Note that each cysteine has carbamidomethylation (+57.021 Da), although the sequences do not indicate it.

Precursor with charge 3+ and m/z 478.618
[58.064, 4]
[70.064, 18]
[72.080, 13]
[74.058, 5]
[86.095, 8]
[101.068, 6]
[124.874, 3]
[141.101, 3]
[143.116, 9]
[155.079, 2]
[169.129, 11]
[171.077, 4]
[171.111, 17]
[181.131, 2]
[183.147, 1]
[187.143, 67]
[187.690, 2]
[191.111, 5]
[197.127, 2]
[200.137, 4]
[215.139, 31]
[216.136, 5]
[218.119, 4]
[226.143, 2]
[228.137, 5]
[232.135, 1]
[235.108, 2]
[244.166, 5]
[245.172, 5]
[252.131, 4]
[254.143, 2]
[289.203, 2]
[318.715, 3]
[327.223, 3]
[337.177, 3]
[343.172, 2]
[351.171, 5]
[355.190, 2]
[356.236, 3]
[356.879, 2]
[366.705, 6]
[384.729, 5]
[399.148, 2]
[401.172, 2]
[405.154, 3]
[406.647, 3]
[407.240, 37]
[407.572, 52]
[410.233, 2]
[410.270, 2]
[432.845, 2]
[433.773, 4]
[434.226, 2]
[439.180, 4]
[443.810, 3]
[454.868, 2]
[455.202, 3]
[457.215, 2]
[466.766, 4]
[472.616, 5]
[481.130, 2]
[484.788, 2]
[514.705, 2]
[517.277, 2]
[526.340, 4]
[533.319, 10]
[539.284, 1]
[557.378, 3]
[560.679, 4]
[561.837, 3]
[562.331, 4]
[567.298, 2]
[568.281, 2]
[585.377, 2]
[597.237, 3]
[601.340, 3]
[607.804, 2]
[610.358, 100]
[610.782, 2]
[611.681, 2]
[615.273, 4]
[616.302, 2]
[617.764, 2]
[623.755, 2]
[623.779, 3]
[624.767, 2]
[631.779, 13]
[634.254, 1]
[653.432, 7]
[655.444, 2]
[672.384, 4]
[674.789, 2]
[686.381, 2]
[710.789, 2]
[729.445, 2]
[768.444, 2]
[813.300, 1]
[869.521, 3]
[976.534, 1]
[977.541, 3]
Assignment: TLPGPVTDPAKLPK (very high, 99%)
PTMs: none; Molecular formula: C66H112N16O19; Intensity explained: 59%; From protein: Glutamine synthetase (L484_001109, W9SNP7); Residues: 39-52; Measured neutral mass: 1432.832 Da; Order not shown by the fragments: T1-L2, P9-L12, P13-K14
Peak identities:
m/z 70.064: immonium P
m/z 72.080: immonium V
m/z 86.095: immonium L/I
m/z 187.143: a2+
m/z 197.127: b2-H2O+
m/z 215.139: b2+
m/z 244.166: y2+
m/z 327.223: y6++
m/z 384.729: y7++
m/z 407.240: y12+++
m/z 407.572: y12+++ iso1
m/z 472.616: precursor-H2O+++
m/z 484.788: y9++
m/z 533.319: y10++
m/z 561.837: y11++
m/z 601.340: y12-H2O++
m/z 610.358: y12++
m/z 653.432: y6+
m/z 869.521: y8+

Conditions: Organism(s): Morus alba. Experimental condition: material: suspension culture cells; extract: total protein, phenol extraction, tryptic digest; time: 48 h. The digest was prepared with trypsin. Spectra from 6550 iFunnel Q-TOF LC/MS, fragmentation method CID.